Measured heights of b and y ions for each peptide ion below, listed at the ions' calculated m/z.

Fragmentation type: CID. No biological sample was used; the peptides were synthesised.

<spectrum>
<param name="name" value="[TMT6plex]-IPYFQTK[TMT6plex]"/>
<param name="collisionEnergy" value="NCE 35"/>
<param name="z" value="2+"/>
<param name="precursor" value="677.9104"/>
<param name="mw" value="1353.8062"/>
<moz>343.254 376.276 477.323 506.787 603.370 605.382 750.439 752.450 878.497 915.514 979.545 1012.567</moz>
<rel_int>36.0 3.0 6.0 9.0 3.0 6.0 2.0 7.0 2.0 2.0 1.0 100.0</rel_int>
<assignment>"b1" "y1" "y2" "y6++" "b3" "y3" "b4" "y4" "b5" "y5" "b6" "y6"</assignment>
</spectrum>

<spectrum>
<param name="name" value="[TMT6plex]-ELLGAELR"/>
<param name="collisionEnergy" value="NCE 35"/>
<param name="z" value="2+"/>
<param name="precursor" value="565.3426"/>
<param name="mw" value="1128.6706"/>
<moz>175.119 288.203 359.213 472.297 545.304 585.381 642.402 658.388 713.440 771.472 842.482 955.566</moz>
<rel_int>7.0 78.0 13.0 12.0 9.0 13.0 9.0 8.0 17.0 13.0 100.0 12.0</rel_int>
<assignment>"y1" "y2" "b1" "b2" "y5" "b3" "b4" "y6" "b5" "y7" "b6" "b7"</assignment>
</spectrum>

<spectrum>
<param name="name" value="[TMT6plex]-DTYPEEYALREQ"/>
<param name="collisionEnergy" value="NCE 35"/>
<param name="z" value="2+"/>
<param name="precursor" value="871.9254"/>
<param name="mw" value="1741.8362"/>
<moz>345.197 432.220 446.245 545.304 609.308 616.341 706.361 734.370 779.405 798.891 835.404 908.447 964.446 1037.490 1127.509 1134.543 1198.547 1297.606 1311.631 1398.654</moz>
<rel_int>27.0 3.0 24.0 4.0 49.0 8.0 3.0 49.0 38.0 35.0 25.0 28.0 45.0 5.0 16.0 100.0 20.0 21.0 12.0 34.0</rel_int>
<assignment>"b1" "y3" "b2" "y4" "b3" "y5" "b4" "b10++" "y6" "b11++" "b5" "y7" "b6" "y8" "b7" "y9" "b8" "y10" "b9" "y11"</assignment>
</spectrum>

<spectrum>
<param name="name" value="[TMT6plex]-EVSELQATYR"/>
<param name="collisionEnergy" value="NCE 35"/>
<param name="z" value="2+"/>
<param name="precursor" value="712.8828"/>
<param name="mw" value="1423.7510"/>
<moz>338.182 359.213 376.208 439.230 458.281 510.267 545.313 638.326 674.356 751.410 787.440 880.452 915.498 967.484 986.536 1066.553 1087.583 1250.647</moz>
<rel_int>7.0 62.0 1.0 6.0 36.0 14.0 21.0 14.0 100.0 76.0 43.0 17.0 55.0 78.0 40.0 85.0 31.0 11.0</rel_int>
<assignment>"y2" "b1" "y6++" "y3" "b2" "y4" "b3" "y5" "b4" "y6" "b5" "y7" "b6" "y8" "b7" "y9" "b8" "b9"</assignment>
</spectrum>

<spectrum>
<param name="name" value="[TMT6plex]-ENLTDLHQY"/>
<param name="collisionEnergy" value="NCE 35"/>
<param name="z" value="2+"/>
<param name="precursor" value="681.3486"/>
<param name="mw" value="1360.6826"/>
<moz>310.140 359.213 388.682 447.199 473.256 502.246 526.782 560.283 590.812 802.414 915.498 1052.557</moz>
<rel_int>3.4 1.1 3.4 4.5 9.0 1.1 18.0 18.0 100.0 33.7 15.7 13.5</rel_int>
<assignment>"y2" "b1" "y6++" "y3" "b2" "y8++" "b7++" "y4" "b8++" "b5" "b6" "b7"</assignment>
</spectrum>

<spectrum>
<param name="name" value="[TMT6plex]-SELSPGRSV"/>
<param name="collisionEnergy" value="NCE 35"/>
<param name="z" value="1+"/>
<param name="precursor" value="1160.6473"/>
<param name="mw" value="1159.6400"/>
<moz>418.241 446.245 515.294 559.329 602.326 646.361 715.410 743.414 800.435 844.452 956.536 1043.568</moz>
<rel_int>7.0 27.0 23.0 31.0 14.0 78.0 100.0 3.0 7.0 7.0 61.0 31.0</rel_int>
<assignment>"y4" "b2" "y5" "b3" "y6" "b4" "y7" "b5" "b6" "y8" "b7" "b8"</assignment>
</spectrum>